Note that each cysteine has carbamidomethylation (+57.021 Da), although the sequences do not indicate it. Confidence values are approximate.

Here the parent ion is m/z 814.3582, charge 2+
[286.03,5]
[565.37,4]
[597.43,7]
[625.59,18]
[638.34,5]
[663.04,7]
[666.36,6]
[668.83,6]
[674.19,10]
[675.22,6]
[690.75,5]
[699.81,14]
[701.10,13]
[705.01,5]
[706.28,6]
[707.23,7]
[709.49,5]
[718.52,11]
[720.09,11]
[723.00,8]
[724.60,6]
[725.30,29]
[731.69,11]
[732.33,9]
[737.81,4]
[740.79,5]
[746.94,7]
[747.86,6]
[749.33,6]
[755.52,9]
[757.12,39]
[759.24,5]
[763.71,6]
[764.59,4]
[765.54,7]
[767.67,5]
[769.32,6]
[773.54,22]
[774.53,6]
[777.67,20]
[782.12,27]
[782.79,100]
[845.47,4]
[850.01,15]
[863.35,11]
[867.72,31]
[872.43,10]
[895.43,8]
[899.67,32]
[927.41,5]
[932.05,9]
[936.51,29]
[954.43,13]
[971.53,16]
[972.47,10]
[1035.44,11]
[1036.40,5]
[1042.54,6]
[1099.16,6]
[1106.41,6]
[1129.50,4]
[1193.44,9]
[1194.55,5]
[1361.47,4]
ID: DTSMSAYM[+15.9949]SSRKTF
Probability correct: 0.99
Other candidates: -
Modified residues: oxidation on M8 | Chemical formula: C67H106N18O25S2 | Precursor mass error: +0.0 ppm | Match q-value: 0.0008 | Protein: Heat shock protein 90 homolog (swo1, P41887) | Position in protein: 596-609 | Taxon: Schizosaccharomyces pombe | Specificity: one end was not made by the enzyme | Order not fixed by the main ion series: S3-M4, S10-K12
Matched peaks: y5 at 638.34, y6 at 725.30, y7 at 872.43, y8 at 1035.44, y9 at 1106.41, y10 at 1193.44, y10^2+ at 597.43, y12^2+ at 706.28, y13^2+ at 757.12, b12 at 1361.47, b13^2+ at 731.69, y6-H2O at 707.23, b3-H2O at 286.03, y8 13C at 1036.40, y10 13C at 1194.55

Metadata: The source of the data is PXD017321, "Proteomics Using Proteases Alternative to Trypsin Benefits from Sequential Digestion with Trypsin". In terms of species, the sample is from Schizosaccharomyces pombe OY26. Recorded for this sample: strain: oy26; material: whole cell lysate; extract: in-gel digest with AspN. Digestion was done with Asp-N. Tandem mass spectra were obtained on LTQ Orbitrap Elite by means of CID fragmentation. Fragment tolerance: 0.5 m/z.